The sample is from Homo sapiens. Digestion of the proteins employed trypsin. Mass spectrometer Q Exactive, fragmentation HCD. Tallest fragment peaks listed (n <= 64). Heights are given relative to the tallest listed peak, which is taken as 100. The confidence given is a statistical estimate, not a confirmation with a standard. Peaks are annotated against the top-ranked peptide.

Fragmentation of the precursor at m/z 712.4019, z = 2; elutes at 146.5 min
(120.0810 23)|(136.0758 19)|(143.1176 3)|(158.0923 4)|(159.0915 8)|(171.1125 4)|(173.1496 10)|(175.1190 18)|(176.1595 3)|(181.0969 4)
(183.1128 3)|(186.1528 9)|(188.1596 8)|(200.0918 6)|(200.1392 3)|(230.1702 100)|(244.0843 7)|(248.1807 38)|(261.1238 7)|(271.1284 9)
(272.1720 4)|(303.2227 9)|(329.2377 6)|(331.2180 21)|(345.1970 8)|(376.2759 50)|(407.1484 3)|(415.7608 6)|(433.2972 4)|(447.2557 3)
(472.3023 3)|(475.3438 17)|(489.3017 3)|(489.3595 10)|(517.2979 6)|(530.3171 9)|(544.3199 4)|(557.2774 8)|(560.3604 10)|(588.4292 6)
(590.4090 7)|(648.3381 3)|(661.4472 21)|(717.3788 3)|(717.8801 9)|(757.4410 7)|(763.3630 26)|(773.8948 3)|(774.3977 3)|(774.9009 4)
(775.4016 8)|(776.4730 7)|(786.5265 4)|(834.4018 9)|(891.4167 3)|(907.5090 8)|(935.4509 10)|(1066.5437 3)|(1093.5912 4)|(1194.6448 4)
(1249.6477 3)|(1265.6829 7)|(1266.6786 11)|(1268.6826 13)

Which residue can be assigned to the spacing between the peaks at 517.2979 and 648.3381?
Delta = 131.0402; match: methionine (M) (residue mass 131.0405).

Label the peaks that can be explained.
[(159.0915, "W immonium"), (230.1702, "whole tag"), (303.2227, "a1"), (331.2180, "b1"), (376.2759, "y1"), (489.3017, "a2"), (489.3595, "y2"), (517.2979, "b2"), (590.4090, "y3"), (648.3381, "b3"), (661.4472, "y4"), (763.3630, "b4"), (776.4730, "y5"), (834.4018, "b5"), (907.5090, "y6"), (935.4509, "b6"), (1093.5912, "y7")]

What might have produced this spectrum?
  (tmt)-TWMDATLK(tmt) (0.99)